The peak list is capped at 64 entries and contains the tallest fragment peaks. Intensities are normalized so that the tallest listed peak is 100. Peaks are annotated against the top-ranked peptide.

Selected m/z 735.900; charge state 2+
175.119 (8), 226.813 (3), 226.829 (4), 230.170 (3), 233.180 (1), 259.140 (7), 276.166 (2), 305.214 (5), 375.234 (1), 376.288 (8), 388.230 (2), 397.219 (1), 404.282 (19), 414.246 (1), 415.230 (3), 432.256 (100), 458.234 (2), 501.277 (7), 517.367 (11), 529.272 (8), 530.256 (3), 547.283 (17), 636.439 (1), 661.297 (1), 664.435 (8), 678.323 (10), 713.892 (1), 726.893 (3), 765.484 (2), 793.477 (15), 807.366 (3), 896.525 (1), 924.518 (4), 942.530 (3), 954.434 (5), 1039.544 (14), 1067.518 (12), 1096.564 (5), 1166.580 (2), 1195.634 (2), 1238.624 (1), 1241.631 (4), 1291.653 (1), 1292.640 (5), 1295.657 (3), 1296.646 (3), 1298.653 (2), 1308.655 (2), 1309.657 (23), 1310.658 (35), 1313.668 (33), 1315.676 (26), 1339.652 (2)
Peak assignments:
y1	175.119
y2	276.166
y3	375.234
y4	432.256
y5	547.283
y6	678.323
y7	807.366
y8	954.434
y9	1067.518
b1	404.282
b2	517.367
b3	664.435
b4	793.477
b5	924.518
b6	1039.544
b7	1096.564
b8	1195.634
y2-NH3	259.140
y4-H2O	414.246
y4-NH3	415.230
y5-H2O	529.272
y5-NH3	530.256
y6-NH3	661.297
a1	376.288
a3	636.439
a4	765.484
a5	896.525
prec-H2O++	726.893
intact tag	305.214
Sequence: [+304.2071]-VLFEMN[+0.9840]GVTR
Probability: 99%
Close rivals: none close
Calculated monoisotopic mass: 1469.7873 Da
Explained intensity: 62%
Bond coverage: 9 of 9
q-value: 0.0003

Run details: The protease here was trypsin. Instrument | Orbitrap Fusion Lumos.